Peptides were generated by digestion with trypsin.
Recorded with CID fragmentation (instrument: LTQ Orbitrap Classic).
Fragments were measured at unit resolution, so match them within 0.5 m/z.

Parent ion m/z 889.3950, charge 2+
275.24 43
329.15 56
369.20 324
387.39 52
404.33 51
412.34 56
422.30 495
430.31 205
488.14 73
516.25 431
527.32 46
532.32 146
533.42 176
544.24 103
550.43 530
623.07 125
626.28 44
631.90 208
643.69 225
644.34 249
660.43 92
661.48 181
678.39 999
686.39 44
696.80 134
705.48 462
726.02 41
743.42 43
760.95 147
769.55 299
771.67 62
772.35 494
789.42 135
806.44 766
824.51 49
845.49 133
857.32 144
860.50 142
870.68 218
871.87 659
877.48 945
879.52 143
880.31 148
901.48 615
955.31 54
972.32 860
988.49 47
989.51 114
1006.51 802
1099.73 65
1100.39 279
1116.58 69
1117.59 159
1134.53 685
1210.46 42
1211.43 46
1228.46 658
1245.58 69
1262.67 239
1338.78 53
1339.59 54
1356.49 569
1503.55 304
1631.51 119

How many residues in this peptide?
Length: 14 residues.

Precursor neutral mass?
(m/z − 1.00728) × 2 = 1776.775 Da.

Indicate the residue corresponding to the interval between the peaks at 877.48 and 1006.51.
Difference 129.03, in line with glutamate (E) (residue mass 129.04).

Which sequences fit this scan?
[Gln->pyro-Glu]-QEQFQQEAQQQM[Oxidation]QK
ID confidence: very strong

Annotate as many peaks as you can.
275.24	y2
369.20	b3
404.33	y3-H2O
422.30	y3
488.14	a4
516.25	b4
532.32	y4-H2O
550.43	y4
623.07	y10-H2O 2+
626.28	b5-H2O
631.90	y10 2+
644.34	b5
660.43	y5-H2O
678.39	y5
705.48	y11 2+
769.55	y12 2+
772.35	b6
789.42	y6-NH3
806.44	y6
860.50	y7-NH3
877.48	y7
880.31	precursor-H2O 2+
901.48	b7
955.31	b8-NH3
972.32	b8
988.49	y8-H2O
989.51	y8-NH3
1006.51	y8
1100.39	b9
1116.58	y9-H2O
1117.59	y9-NH3
1134.53	y9
1210.46	b10-H2O
1211.43	b10-NH3
1228.46	b10
1245.58	y10-NH3
1262.67	y10
1339.59	b11-NH3
1356.49	b11
1503.55	b12

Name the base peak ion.
The identity of the m/z 678.39 peak is y5: the last 5 residues (QQMQK), charge 1+.

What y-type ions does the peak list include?
y2, y3, y4, y5, y6, y7, y8, y9, y10, y11 and y12.

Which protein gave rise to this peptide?
Membrane protein (BatF92_02180, A0A0P0F000), residues 99 to 112.